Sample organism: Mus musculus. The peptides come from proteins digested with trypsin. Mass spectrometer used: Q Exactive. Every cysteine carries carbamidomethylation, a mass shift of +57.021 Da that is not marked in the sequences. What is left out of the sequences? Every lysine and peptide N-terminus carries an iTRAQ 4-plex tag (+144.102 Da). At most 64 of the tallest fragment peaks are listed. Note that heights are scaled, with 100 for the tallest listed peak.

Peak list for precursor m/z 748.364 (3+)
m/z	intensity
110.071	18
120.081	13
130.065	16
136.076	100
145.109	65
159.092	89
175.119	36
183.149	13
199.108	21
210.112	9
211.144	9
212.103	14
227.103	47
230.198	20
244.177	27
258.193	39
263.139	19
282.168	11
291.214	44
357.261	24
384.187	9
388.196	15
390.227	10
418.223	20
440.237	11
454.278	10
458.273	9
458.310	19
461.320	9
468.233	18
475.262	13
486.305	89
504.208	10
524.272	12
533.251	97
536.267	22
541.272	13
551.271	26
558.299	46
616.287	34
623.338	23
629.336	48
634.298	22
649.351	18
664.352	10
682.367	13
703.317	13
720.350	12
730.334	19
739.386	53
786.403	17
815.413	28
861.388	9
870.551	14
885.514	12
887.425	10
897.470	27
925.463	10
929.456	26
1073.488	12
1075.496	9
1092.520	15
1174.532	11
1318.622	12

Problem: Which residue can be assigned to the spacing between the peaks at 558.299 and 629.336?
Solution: The spacing comes out at 71.037. That corresponds to alanine (A), residue mass 71.037.

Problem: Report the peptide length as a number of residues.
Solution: Peptide length = 18 residues.

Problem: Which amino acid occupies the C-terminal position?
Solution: Residue: arginine (R).

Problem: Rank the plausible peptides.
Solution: {"HGETLGWPEYNWAPNTAR": "firm, 99%"}

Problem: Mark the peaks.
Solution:
136.076	imm Y
159.092	imm W
145.109	cleaved tag
739.386	b6
629.336	y6
558.299	y5
175.119	y1
815.413	y7
897.470	a7
929.456	y8
551.271	b4-H2O
110.071	imm H
468.233	b3
1092.520	y9
541.272	y5-NH3
682.367	b5
1318.622	y11
440.237	a3
282.168	b1
504.208	int. PEYN
664.352	b5-H2O
925.463	b7
384.187	int. APNT
1075.496	y9-NH3